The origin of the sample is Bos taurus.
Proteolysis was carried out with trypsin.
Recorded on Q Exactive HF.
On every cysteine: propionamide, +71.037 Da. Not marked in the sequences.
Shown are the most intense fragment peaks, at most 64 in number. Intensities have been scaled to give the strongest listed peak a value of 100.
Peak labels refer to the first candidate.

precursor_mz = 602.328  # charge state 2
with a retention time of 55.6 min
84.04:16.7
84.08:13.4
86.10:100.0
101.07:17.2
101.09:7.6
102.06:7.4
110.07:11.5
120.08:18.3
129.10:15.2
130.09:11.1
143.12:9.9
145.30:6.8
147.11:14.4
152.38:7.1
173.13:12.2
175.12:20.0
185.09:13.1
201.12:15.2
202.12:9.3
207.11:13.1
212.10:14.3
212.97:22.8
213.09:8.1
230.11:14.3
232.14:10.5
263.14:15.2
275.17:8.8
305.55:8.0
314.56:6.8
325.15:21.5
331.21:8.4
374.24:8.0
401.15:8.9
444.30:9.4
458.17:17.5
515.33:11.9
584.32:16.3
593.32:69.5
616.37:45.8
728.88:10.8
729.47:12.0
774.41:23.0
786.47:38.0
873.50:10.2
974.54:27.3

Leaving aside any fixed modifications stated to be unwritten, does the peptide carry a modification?
Nope.

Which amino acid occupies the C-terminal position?
R, arginine.

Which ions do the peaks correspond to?
y_1 +R: 175.12
y_2 +G: 232.14
y_3 +V: 331.21
y_4 +L: 444.30
y_5 +A: 515.33
y_6 +T: 616.37
y_7 +L: 729.47
y_8 +G: 786.47
y_10 +GM: 974.54
b_2 +QT: 230.11
b_2-H2O: 212.10
b_2-NH3: 213.09
b_4-NH3: 401.15
b_5-NH3: 458.17
a_1: 101.07
a_2: 202.12
precursor-H2O++: 593.32
Imm-Q-NH3: 84.04
Imm-L/I: 86.10

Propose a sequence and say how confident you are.
QTGMGLTALVGR (99%)